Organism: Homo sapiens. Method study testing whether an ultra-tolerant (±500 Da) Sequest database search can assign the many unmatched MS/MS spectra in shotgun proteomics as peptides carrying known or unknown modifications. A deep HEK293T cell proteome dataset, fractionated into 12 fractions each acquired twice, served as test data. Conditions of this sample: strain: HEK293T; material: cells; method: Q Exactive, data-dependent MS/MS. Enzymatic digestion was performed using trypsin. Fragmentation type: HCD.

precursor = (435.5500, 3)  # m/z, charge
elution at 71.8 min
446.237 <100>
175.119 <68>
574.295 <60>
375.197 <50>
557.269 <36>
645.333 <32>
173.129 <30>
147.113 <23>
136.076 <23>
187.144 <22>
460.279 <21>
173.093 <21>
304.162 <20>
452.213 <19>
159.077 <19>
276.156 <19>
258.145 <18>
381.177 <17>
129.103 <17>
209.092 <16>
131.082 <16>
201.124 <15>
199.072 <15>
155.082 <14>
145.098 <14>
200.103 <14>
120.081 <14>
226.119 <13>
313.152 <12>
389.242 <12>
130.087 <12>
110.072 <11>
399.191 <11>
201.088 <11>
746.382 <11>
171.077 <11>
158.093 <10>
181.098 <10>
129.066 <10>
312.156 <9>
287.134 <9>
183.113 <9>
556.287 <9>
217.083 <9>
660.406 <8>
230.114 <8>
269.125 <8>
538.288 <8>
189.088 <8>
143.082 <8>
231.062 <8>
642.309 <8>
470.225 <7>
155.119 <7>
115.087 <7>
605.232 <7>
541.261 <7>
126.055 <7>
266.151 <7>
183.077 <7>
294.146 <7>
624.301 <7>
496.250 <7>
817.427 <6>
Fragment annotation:
175.12,y1
304.16,y2
375.20,y3
446.24,y4
574.30,y5
645.33,y6
746.38,y7
217.08,b2
158.09,y1-NH3
287.13,y2-NH3
556.29,y5-H2O
557.27,y5-NH3
199.07,b2-H2O
312.16,b3-H2O
399.19,b4-H2O
470.23,b5-H2O
541.26,b6-H2O
642.31,b7-H2O
189.09,a2
115.09,int. AA-CO
131.08,int. SA-CO
143.08,int. AA
145.10,int. AT-CO
155.08,int. AT-H2O
159.08,int. SA
173.09,int. AT
173.13,int. SL-CO
183.08,int. AE-H2O
183.11,int. SL-H2O
200.10,int. AQ
201.09,int. AE
201.12,int. SL
230.11,int. SAA
Peptide matches:
1. ESLSAATAQAAER, 90%
Precursor mass error: -6.6 ppm | Intensity explained: 64% | Cleavages seen: 8 of 12 | From protein: Intermembrane lipid transfer protein VPS13C (VPS13C, Q709C8) | Position in protein: 1212-1224 | Species: Homo sapiens | Measured neutral mass: 1303.628 Da